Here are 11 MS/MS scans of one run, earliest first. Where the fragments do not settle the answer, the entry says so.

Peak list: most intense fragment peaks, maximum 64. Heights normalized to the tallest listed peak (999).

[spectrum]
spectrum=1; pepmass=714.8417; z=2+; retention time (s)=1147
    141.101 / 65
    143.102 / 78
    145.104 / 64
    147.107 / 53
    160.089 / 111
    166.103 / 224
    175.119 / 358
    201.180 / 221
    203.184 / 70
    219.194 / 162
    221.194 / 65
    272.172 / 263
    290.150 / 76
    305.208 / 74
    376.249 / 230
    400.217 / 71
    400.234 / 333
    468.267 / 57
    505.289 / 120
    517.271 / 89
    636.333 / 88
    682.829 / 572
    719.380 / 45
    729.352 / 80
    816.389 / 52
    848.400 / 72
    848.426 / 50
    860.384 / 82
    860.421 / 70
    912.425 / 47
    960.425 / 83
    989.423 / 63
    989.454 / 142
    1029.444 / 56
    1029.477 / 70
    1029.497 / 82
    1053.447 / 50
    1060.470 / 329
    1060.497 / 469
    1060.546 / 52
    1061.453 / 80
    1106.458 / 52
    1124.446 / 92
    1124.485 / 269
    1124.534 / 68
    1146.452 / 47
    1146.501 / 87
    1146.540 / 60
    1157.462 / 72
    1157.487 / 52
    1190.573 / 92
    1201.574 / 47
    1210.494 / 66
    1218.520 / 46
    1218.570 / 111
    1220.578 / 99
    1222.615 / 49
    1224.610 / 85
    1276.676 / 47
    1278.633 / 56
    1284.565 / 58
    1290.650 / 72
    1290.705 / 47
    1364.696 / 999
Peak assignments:
175.119 y1+
290.150 y2+
376.249 b1+
505.289 b2+
517.271 y4+
636.333 b3+
729.352 y6-CH4SO+
912.425 b5+
1053.447 y8+
1190.573 b8-CH4SO+
Sequence: [iTRAQ8plex]-AEMM[Oxidation]ELNDR 85%

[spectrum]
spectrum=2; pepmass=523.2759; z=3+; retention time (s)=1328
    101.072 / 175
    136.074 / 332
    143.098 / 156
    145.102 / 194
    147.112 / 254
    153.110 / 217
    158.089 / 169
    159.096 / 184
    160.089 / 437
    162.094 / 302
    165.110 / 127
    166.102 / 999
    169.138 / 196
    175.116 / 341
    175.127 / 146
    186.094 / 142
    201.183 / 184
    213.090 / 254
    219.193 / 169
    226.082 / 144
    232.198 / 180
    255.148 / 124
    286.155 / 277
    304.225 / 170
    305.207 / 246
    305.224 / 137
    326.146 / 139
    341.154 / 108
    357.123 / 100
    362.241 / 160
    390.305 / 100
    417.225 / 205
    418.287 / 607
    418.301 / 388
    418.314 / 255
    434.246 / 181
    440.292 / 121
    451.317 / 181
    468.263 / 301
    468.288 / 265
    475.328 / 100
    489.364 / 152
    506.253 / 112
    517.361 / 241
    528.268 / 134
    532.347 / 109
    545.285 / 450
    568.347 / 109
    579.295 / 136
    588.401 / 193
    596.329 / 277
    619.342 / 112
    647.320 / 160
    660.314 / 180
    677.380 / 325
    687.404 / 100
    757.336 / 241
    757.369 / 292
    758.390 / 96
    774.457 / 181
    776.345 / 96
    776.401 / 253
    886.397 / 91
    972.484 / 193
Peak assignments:
101.072 immonium Q
136.074 immonium Y
175.116 y1+
286.155 y2-NH3+
568.347 a2+
596.329 b2+
647.320 y5+
774.457 b4-H2O+
972.484 y8+
Sequence: [iTRAQ8plex]-YQPVEMNVQR 45%

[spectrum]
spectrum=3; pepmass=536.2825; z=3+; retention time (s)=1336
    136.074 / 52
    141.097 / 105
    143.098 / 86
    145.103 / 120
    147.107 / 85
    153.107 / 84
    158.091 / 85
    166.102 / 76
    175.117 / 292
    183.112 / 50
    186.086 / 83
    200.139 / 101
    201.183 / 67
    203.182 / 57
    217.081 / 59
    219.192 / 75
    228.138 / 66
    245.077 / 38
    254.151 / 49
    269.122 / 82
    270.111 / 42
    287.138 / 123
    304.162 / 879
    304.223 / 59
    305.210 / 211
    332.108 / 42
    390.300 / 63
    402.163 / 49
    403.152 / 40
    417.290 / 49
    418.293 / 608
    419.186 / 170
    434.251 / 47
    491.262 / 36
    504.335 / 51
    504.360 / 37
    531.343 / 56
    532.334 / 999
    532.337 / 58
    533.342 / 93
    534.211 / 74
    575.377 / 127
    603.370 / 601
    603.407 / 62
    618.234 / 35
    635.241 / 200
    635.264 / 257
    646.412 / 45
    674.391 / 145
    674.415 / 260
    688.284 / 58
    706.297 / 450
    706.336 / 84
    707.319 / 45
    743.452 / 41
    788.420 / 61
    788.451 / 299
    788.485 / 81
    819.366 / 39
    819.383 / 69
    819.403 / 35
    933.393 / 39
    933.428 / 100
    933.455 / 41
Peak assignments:
158.091 y1-NH3+
175.117 y1+
186.086 internal NA
217.081 internal TD
245.077 internal DE
287.138 y2-NH3+
304.162 y2+
305.210 whole tag
332.108 internal TDD
390.300 a1+
402.163 y3-NH3+
418.293 b1+
419.186 y3+
504.335 a2+
532.337 b2+
534.211 y4+
575.377 a3+
603.370 b3+
618.234 y5-NH3+
635.264 y5+
646.412 a4+
674.415 b4+
688.284 y6-H2O+
706.297 y6+
788.451 b5+
819.383 y7+
933.428 y8+
Sequence: [iTRAQ8plex]-INAANIATDDER 99%

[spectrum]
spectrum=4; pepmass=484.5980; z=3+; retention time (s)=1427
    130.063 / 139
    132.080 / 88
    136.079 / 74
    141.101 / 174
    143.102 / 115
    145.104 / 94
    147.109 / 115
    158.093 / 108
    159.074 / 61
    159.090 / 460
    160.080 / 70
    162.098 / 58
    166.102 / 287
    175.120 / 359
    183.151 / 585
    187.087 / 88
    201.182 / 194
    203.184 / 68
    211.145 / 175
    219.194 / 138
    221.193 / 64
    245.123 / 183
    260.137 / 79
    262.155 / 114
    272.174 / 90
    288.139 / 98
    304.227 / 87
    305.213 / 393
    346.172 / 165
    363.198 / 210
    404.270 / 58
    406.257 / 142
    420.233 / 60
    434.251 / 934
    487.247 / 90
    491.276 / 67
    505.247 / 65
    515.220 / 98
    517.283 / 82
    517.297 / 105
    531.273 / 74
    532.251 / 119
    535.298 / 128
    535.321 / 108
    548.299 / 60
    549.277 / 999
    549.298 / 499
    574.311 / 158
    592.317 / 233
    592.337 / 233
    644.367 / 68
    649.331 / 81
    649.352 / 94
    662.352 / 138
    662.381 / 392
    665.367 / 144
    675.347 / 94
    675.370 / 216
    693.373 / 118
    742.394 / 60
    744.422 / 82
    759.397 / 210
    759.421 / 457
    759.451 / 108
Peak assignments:
158.093 y1-NH3+
159.074 internal TG
159.090 immonium W
175.120 y1+
183.151 internal PI-CO
211.145 internal PI
245.123 y2-NH3+
262.155 y2+
305.213 whole tag
346.172 y3-NH3+
363.198 y3+
406.257 a1+
434.251 b1+
517.297 b2-H2O+
531.273 y4-H2O+
532.251 y4-NH3+
535.298 b2+
549.277 y4+
574.311 b3-H2O+
592.317 b3+
662.352 y5+
675.370 b4-H2O+
693.373 b4+
742.394 y6-NH3+
759.421 y6+
Sequence: [iTRAQ8plex]-ETGTPIWTSR 99%

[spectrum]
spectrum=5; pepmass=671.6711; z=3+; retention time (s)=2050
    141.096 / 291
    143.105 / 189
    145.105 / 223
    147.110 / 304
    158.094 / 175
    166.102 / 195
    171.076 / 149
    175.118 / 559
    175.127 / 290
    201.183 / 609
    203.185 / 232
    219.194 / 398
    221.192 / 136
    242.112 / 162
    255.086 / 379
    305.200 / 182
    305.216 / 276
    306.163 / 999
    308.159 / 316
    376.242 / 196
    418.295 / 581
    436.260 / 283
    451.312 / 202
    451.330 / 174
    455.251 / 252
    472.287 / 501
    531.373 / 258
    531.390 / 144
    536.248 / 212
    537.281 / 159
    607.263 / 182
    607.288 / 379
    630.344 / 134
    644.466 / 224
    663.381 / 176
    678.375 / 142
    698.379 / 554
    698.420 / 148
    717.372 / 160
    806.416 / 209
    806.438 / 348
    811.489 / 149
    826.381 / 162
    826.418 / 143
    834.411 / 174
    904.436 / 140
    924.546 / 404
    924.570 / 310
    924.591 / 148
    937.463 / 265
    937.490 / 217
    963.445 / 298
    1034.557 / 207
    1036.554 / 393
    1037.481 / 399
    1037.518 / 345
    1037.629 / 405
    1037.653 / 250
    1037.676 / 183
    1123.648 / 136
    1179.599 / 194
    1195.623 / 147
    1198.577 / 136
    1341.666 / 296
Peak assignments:
158.094 y1-NH3+
175.118 y1+
472.287 b2-H2O+
536.248 y4+
607.288 y5+
630.344 b4-H2O+
717.372 b5-H2O+
806.438 b6+
834.411 y7+
937.463 b7+
963.445 y8+
1179.599 b9+
Sequence: [iTRAQ8plex]-ANTGSAMLEQVAMTER 90%

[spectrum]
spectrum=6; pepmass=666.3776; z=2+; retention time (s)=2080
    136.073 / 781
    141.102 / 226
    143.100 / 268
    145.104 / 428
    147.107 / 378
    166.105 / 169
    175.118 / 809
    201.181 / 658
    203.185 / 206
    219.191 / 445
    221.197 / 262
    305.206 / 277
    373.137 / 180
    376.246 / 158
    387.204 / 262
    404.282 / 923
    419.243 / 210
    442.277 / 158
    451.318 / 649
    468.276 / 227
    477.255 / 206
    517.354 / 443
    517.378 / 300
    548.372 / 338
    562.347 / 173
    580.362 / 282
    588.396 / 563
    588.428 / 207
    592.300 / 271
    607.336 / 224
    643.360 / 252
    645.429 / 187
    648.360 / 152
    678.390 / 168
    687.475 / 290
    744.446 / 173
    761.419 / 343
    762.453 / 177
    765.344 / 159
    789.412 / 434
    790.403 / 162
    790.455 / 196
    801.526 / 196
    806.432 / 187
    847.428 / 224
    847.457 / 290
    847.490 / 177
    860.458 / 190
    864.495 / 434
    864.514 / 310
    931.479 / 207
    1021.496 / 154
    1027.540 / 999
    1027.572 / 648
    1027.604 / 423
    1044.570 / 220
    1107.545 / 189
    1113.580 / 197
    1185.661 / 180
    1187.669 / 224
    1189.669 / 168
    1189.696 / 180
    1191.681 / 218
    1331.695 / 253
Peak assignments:
136.073 immonium Y
175.118 y1+
468.276 b1+
761.419 a4+
789.412 b4+
790.455 y7-NH3+
847.457 y8-NH3+
860.458 b5+
864.495 y8+
931.479 b6+
1044.570 b7+
Sequence: [iTRAQ8plex]-YGTYAALLR 90%

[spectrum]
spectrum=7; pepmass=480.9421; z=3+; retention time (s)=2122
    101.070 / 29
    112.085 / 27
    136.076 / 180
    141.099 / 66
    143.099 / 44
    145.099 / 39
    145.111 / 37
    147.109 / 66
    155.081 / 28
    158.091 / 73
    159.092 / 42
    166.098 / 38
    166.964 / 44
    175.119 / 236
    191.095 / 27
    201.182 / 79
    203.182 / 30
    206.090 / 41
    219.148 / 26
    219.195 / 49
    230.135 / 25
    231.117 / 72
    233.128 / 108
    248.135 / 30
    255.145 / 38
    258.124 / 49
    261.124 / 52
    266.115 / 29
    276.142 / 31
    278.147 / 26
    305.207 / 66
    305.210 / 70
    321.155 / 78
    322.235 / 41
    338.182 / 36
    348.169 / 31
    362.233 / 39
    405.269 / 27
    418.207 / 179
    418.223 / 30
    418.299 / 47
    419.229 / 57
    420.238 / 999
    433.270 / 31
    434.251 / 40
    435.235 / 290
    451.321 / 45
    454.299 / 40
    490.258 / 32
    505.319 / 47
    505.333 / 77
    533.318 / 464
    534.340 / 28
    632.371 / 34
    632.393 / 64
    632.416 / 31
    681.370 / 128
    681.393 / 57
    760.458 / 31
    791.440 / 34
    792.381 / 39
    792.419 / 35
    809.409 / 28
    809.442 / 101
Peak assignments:
101.070 immonium Q
136.076 immonium Y
158.091 y1-NH3+
175.119 y1+
233.128 internal PY-CO
261.124 internal PY
305.210 whole tag
321.155 y2-NH3+
338.182 y2+
418.207 y3-NH3+
420.238 b1+
435.235 y3+
505.333 a2+
533.318 b2+
632.393 b3+
681.370 y5+
760.458 b4+
Sequence: [iTRAQ8plex]-DIVQFVPYR 99%

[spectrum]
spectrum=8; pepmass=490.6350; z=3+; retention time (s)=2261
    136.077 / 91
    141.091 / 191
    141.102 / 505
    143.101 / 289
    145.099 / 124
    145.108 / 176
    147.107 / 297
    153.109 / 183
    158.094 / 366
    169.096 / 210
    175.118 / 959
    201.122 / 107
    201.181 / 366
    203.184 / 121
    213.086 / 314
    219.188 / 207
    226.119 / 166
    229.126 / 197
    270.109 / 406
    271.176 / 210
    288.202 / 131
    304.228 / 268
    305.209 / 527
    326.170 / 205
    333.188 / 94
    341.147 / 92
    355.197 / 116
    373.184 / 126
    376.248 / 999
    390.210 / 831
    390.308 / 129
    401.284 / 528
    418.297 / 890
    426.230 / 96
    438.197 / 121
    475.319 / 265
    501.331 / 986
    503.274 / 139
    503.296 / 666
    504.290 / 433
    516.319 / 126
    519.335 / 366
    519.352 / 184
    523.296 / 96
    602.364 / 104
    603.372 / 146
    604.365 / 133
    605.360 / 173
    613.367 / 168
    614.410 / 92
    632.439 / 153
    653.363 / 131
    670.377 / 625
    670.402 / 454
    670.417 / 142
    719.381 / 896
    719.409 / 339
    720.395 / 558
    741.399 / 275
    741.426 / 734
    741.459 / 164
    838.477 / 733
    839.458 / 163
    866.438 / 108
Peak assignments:
158.094 y1-NH3+
175.118 y1+
226.119 internal PAG
270.109 internal GPD
271.176 y2-NH3+
288.202 y2+
326.170 internal PDI
341.147 internal AGPD
390.308 a1+
401.284 y3+
418.297 b1+
438.197 internal PAGPD
501.331 b2-H2O+
516.319 y4+
519.352 b2+
613.367 y5+
614.410 b3-H2O+
632.439 b3+
653.363 y6-NH3+
670.377 y6+
741.426 y7+
838.477 y8+
Sequence: [iTRAQ8plex]-ITLPAGPDILR 99%
Likely co-fragmented peptide: [iTRAQ8plex]-ALDDFVLGSAR (3+, m/z 489.94): y3+ 333.188, y4+ 390.210, y5+ 503.296, y6+ 602.364

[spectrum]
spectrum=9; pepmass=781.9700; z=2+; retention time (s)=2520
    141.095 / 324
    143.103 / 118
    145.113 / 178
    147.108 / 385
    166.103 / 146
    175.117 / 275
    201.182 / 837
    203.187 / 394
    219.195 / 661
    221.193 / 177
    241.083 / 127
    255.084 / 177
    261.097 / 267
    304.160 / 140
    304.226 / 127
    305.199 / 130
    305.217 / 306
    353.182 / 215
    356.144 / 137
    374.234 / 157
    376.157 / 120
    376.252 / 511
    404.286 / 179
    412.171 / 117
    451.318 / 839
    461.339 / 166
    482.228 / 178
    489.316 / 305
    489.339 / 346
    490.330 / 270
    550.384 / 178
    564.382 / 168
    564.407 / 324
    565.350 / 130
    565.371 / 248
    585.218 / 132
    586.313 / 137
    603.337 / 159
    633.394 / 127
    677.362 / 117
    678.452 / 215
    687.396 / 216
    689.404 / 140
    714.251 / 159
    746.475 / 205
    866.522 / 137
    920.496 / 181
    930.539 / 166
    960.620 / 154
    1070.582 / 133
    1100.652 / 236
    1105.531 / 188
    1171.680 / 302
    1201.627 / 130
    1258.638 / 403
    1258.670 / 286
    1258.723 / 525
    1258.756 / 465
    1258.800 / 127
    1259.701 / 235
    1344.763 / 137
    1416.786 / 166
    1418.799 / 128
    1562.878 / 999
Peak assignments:
175.117 y1+
376.157 y3-NH3+
586.313 y5-NH3+
603.337 y5+
633.394 b4+
746.475 b5+
930.539 y8+
960.620 b7+
1100.652 y10+
1171.680 y11+
Sequence: [iTRAQ8plex]-SAGILTLPIMSR 90%

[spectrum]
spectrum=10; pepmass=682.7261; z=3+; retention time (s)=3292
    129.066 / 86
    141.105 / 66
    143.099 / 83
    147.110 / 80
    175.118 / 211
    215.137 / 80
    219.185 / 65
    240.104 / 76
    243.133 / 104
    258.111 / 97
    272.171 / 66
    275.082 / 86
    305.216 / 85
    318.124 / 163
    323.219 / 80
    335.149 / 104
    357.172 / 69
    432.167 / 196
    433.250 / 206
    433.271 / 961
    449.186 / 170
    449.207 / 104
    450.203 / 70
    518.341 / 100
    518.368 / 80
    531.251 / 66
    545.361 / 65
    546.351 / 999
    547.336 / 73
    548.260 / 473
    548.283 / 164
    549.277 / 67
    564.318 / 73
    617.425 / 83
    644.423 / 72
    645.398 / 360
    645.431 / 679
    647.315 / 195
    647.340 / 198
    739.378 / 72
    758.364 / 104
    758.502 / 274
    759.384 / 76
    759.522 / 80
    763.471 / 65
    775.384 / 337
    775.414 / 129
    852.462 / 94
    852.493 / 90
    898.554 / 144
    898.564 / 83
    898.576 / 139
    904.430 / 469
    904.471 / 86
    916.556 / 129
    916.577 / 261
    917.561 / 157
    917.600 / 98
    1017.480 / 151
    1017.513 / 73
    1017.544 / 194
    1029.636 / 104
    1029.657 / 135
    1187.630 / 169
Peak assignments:
175.118 y1+
215.137 internal LT
243.133 internal LE
275.082 internal NC[Carbamidomethyl]
318.124 y2-NH3+
335.149 y2+
432.167 y3-NH3+
433.271 b1+
449.186 y3+
546.351 b2+
548.260 y4+
617.425 a3+
645.431 b3+
758.364 y6-NH3+
758.502 b4+
775.384 y6+
898.564 b6-H2O+
904.430 y7+
916.577 b6+
1017.513 y8+
1029.657 b7+
1187.630 y10+
Sequence: [iTRAQ8plex]-QIVLTGILEQVVNC[Carbamidomethyl]R 99%

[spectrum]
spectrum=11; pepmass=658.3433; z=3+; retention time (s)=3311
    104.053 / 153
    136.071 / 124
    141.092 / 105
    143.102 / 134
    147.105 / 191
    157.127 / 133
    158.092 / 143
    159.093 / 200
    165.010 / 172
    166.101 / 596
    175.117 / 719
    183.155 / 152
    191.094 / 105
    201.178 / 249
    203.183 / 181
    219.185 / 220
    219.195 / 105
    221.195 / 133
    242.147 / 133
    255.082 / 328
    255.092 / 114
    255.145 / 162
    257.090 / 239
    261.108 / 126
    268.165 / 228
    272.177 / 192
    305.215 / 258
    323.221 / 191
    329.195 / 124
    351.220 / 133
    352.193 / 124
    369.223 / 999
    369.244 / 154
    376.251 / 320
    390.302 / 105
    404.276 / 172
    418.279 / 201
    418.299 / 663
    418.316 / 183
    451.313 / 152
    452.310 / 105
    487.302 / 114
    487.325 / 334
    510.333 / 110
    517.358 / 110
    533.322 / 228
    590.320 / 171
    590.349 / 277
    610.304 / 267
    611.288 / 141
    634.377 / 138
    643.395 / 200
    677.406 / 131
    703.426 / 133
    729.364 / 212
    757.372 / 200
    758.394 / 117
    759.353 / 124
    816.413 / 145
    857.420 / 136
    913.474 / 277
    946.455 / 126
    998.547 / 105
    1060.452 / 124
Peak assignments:
104.053 immonium M
158.092 y1-NH3+
159.093 immonium W
175.117 y1+
376.251 b1+
590.349 b3+
703.426 b4+
1060.452 y7+
Sequence: [iTRAQ8plex]-AVDLIPWMEYEFR 90%

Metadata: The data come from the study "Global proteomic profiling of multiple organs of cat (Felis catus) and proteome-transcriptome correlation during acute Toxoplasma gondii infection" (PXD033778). Taxonomy: Felis catus. Experimental condition: time: 7 days post-infection. Protease used: trypsin. Instrument of acquisition: TripleTOF 5600.